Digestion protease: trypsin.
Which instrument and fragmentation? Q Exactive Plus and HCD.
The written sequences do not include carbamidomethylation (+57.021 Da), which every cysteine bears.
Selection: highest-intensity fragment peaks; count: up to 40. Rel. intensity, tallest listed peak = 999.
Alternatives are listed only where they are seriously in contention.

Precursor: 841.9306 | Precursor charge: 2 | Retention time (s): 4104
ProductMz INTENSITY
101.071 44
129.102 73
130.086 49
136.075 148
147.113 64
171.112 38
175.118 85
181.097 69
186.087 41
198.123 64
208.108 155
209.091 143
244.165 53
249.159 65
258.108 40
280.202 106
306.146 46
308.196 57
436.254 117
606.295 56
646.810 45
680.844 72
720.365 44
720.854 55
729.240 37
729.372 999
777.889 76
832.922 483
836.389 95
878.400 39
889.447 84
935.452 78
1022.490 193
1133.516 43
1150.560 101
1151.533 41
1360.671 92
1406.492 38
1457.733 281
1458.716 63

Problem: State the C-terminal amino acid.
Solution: R, arginine.

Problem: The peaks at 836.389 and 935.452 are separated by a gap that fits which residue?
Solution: Measured gap 99.063 versus residue mass 99.068: a match to valine (V).

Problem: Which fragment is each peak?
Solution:
  175.118 y(1)
  606.295 y(5)
  836.389 y(7)
  935.452 y(8)
  1022.490 y(9)
  1150.560 y(10)
  1360.671 y(12)
  680.844 y(12)++
  1457.733 y(13)
  729.372 y(13)++
  777.889 y(14)++
  1133.516 y(10)-NH3
  720.365 y(13)-H2O++
  720.854 y(13)-NH3++
  208.108 b(2)-H2O
  209.091 b(2)-NH3
  306.146 b(3)-NH3
  101.071 a(1)
  198.123 a(2)
  832.922 precursor-H2O++
  258.108 int. EQ
  308.196 int. PPL
  436.254 int. PPLQ

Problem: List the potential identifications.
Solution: QPPPLQSVTEQATMR
Posterior probability: 0.99